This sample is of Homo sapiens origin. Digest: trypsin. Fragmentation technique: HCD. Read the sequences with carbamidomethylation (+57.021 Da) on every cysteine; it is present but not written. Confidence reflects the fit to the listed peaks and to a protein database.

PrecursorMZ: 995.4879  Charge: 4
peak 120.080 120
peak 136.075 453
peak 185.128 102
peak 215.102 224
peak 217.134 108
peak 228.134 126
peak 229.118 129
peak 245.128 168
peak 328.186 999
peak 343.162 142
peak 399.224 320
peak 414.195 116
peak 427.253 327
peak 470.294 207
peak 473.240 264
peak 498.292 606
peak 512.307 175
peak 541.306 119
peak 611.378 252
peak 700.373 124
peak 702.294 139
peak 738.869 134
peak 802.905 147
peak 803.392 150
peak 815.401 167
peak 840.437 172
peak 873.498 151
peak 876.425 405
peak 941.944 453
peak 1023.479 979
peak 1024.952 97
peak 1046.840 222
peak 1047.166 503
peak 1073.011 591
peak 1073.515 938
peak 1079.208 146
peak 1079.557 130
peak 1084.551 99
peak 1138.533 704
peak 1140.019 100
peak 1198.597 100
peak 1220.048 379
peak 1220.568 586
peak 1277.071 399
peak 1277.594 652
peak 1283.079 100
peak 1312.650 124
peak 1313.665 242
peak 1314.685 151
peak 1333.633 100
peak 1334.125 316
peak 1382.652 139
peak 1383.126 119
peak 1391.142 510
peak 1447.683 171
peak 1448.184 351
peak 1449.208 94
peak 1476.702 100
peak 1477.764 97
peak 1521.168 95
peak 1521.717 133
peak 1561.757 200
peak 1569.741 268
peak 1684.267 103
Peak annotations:
y5: 541.306
y8 +GKF: 873.498
y12: 1313.665
y13 +Y: 1476.702
y13++: 738.869
y14++ +Q: 802.905
y15++ +F: 876.425
y16++ +M: 941.944
y17++ +Y: 1023.479
y18++ +V: 1073.011
y19++ +M: 1138.533
y20++ +Y: 1220.048
y21++ +N: 1277.071
y22++ +L: 1333.633
y23++ +D: 1391.142
y24++ +I: 1447.683
y26++ +PF: 1569.741
y26+++: 1046.840
y28++ +ND: 1684.267
b2 +VD: 215.102
b3 +I: 328.186
b4 +V: 427.253
b5 +A: 498.292
b6 +I: 611.378
b8 +ND: 840.437
b10 +PF: 1084.551
y23-NH3++: 1382.652
a5: 470.294
int. AI: 185.128
int. PF-CO: 217.134
int. IN: 228.134
int. DI: 229.118
int. PF: 245.128
int. IND: 343.162
int. DIVA: 399.224
int. AIND: 414.195
int. DPFI: 473.240
imm F: 120.080
imm Y: 136.075
y26+++ isotope: 1047.166
y18++ isotope: 1073.515
y22++ isotope: 1334.125
y24++ isotope: 1448.184
Candidates, best first:
* VDIVAINDPFIDLNYMVYMFQYDSTHGKFHGTVK with an M+1 precursor (probable)
Modified residues: none; Formula: C184H269N43O52S2; Theoretical neutral mass: 3976.9168 Da; Matched intensity: 78%; Backbone bonds with an ion: 21 of 33; Protein match: Glyceraldehyde-3-phosphate dehydrogenase (GAPDH, P04406); Neutral mass: 3977.922 Da (M+1 peak)